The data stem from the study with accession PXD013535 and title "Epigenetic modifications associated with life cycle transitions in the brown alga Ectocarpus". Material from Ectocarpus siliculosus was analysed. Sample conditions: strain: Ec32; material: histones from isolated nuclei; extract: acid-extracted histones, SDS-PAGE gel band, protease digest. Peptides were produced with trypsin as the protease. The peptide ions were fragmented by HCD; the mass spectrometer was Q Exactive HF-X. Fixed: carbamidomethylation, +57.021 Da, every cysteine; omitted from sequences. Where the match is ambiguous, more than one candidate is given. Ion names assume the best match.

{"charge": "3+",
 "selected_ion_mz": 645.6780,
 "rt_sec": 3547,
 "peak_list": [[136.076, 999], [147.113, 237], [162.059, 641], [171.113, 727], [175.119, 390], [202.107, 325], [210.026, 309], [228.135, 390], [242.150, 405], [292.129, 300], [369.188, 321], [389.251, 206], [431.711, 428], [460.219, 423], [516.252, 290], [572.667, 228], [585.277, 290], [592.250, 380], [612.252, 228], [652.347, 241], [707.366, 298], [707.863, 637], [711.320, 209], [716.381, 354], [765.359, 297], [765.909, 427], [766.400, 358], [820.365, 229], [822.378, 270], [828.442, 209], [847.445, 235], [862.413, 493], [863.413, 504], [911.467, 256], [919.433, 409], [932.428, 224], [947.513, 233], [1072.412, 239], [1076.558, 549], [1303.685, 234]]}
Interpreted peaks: 175.119 -> y1, 389.251 -> y3, 947.513 -> y8, 1076.558 -> y9, 1303.685 -> y11, 652.347 -> y11^2, 716.381 -> y12^2, 765.909 -> y13^2, 847.445 -> y14^2, 911.467 -> y16^2, 171.113 -> b2, 242.150 -> b3, 707.366 -> y12-18^2, 707.863 -> y12-17^2, 228.135 -> int(VQ), 292.129 -> int(GAY), 136.076 -> imm Y
Proposed peptide: LGAYVQNIEDSDKITLR
Confidence: 99%
Alternatives: none found
Modifications: none
Monoisotopic mass: 1934.0109 Da
Mass error: +0.7 ppm
Explained intensity: 48%
Bond coverage: 10 of 16
Protein match: START domain-containing protein (Esi_0006_0149, D8LQJ8)
Position in protein: 35-51
Measured neutral mass: 1934.012 Da
Order not fixed by the main ion series: N7-I8, D10-I14, T15-L16